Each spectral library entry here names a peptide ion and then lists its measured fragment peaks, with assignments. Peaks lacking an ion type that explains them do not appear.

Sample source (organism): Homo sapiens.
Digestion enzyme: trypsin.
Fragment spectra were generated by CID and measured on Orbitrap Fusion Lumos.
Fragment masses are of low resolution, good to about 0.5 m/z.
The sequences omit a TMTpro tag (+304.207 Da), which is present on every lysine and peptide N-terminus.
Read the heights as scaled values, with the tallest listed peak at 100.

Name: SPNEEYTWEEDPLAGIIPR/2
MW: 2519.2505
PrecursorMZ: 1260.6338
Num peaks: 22
392.03 3 b1
732.45 3 b4
836.52 100 y8
837.49 32 y8 M+1
861.21 8 b5
951.50 5 y9
1024.34 4 b6
1080.58 7 y10
1081.40 5 y10 M+1
1125.22 12 b7
1126.31 5 b7 M+1
1209.79 10 y11
1293.44 7 b8-H2O
1395.60 7 y12
1396.58 8 y12 M+1
1478.63 3 y13-H2O
1569.51 3 b10
1659.68 8 y14
1660.76 7 y14 M+1
1667.58 10 b11-NH3
1668.60 4 b11-NH3 M+1
1684.57 47 b11
Confidence: 0.99

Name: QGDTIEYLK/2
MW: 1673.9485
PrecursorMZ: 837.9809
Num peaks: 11
451.14 48 y1
547.21 15 y2-NH3
605.21 27 b3
706.10 18 b4
727.36 21 y3
819.39 70 b5
829.28 100 prec-H2O^2+
856.39 32 y4
1070.40 37 y6
1111.24 14 b7
1224.47 26 b8
Confidence: 0.98